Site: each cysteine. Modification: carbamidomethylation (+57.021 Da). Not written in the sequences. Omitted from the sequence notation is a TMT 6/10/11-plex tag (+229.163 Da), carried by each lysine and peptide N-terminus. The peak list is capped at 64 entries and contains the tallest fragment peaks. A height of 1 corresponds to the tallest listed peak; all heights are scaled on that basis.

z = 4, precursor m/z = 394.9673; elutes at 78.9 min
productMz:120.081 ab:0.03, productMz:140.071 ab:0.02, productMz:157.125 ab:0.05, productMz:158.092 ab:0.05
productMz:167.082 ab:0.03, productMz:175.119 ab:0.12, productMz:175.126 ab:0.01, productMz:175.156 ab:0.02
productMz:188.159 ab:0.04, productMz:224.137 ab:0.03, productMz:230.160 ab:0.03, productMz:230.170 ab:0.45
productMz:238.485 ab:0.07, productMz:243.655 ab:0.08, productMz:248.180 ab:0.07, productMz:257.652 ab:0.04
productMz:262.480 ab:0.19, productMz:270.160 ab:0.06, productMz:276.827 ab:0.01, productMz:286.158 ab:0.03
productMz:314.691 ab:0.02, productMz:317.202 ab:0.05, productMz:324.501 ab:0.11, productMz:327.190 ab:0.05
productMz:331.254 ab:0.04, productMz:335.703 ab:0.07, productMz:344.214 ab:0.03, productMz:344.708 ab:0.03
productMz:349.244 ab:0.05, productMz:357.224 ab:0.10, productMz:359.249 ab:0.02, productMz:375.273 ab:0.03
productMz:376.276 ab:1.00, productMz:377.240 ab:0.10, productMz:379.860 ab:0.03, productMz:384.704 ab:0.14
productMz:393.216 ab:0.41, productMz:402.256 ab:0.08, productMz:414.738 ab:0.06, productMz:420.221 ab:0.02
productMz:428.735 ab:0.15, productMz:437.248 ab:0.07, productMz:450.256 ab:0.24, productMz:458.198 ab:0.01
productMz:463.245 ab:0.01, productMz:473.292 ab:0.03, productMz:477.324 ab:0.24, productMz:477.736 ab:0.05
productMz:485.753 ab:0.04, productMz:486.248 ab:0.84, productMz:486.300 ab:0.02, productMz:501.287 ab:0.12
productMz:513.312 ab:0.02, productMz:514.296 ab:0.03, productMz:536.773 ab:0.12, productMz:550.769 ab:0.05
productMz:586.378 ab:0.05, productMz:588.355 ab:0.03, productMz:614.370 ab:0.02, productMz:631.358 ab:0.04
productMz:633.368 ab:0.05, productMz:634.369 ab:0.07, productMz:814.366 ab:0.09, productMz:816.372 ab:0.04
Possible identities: {"FHRDADETK": "high"}
Modifications: only the fixed ones; Formula: C63[13C]8H111N17[15N]2O21; Precursor mass error: -0.6 ppm; Bonds covered: 8 of 8; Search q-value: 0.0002; Protein match: Spectrin alpha chain, non-erythrocytic 1 (SPTAN1, Q13813); Species: Homo sapiens; Neutral mass: 1575.840 Da; Order not shown by the fragments: none
Annotation:
ion	m/z
y1	376.276
y2	477.324
b1	377.240
b2	514.296
b2(2+)	257.652
b3(2+)	335.703
b3(3+)	224.137
b4(2+)	393.216
b4(3+)	262.480
b5(2+)	428.735
b5(3+)	286.158
b6(2+)	486.248
b6(3+)	324.501
b7(2+)	550.769
y1-NH3	359.249
y2-H2O(2+)	230.160
y3-H2O	588.355
b3-NH3(2+)	327.190
b4-NH3(2+)	384.704
b5-NH3(2+)	420.221
b6-NH3(2+)	477.736
a1	349.244
a2	486.300
internal RDAD	458.198
imm F	120.081
intact tag	230.170

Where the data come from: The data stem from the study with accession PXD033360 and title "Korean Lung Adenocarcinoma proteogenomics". Organism of origin: Homo sapiens. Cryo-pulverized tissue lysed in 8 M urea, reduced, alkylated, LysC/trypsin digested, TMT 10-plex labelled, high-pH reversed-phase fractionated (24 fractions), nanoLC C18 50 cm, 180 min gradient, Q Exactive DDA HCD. Experimental condition: material: lung tissue; clinical group: never-smoker lung adenocarcinoma without EGFR or ALK alteration; extract: tryptic peptides, high-pH reversed-phase fraction, global proteome; fraction: 13. The protease used was trypsin. Spectra were recorded on Q Exactive using HCD fragmentation.